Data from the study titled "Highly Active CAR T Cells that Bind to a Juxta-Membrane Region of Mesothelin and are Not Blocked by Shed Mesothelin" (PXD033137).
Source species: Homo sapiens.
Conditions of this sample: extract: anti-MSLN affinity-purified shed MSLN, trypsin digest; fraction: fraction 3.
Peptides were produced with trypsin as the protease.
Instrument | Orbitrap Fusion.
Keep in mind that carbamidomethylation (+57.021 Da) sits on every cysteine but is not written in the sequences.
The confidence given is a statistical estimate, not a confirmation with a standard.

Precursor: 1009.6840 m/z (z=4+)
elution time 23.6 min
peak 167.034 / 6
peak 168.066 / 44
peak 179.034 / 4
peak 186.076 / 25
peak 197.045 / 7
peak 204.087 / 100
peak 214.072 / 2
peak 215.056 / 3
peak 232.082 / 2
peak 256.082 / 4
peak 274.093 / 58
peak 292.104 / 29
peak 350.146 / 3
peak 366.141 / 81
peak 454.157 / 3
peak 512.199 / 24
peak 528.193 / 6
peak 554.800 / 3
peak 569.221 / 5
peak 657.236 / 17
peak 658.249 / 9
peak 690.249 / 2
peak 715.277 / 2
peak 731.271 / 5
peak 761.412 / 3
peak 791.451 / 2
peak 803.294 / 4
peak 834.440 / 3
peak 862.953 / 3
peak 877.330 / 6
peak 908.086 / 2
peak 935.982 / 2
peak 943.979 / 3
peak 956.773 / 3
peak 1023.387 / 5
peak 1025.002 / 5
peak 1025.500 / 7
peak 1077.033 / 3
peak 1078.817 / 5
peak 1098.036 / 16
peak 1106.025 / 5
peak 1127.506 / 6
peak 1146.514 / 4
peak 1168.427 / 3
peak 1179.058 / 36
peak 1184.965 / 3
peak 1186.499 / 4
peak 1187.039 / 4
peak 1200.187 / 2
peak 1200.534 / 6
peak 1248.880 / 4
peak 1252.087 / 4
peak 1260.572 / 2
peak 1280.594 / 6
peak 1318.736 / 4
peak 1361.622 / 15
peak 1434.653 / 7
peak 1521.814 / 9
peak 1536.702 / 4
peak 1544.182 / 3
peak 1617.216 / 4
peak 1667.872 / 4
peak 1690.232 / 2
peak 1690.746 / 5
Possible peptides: unassigned
Observed mass: 4034.707 Da